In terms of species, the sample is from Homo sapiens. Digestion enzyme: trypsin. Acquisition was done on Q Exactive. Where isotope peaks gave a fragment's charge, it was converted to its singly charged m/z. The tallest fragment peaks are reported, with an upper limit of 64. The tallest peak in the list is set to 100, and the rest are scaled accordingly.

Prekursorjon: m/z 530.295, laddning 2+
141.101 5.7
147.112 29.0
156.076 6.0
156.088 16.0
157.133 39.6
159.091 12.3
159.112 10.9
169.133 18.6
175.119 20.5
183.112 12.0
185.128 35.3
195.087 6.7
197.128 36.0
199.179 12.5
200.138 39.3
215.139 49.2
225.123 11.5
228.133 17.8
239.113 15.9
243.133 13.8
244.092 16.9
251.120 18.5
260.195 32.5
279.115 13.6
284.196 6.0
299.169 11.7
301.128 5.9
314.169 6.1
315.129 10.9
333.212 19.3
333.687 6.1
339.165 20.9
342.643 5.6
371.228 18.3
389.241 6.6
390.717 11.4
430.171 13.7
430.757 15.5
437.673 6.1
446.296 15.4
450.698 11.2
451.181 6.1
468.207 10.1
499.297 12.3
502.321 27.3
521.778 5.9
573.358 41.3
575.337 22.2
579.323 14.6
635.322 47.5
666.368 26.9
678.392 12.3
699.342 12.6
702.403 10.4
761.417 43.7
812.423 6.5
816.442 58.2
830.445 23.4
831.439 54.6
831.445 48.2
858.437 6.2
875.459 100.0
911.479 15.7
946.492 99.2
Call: IANWELSVK, 99%
Chemical formula: C49H78N12O14
Bonds covered: 7 of 8
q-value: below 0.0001
Source protein: Propionyl-CoA carboxylase alpha chain, mitochondrial (PCCA, P05165)
Position in protein: 556-564
Observed mass: 1058.575 Da
Stretches of unproven order: S7-V8
What each peak is:
m/z 147.112: y_1
m/z 157.133: a_2
m/z 159.091: imm(W)
m/z 185.128: b_2
m/z 215.139: y_4-NH3^2
m/z 299.169: b_3
m/z 333.212: y_3
m/z 430.171: internal NWE
m/z 446.296: y_4
m/z 521.778: precursor-NH3^2
m/z 575.337: y_5
m/z 761.417: y_6
m/z 858.437: y_7-NH3
m/z 875.459: y_7
m/z 946.492: y_8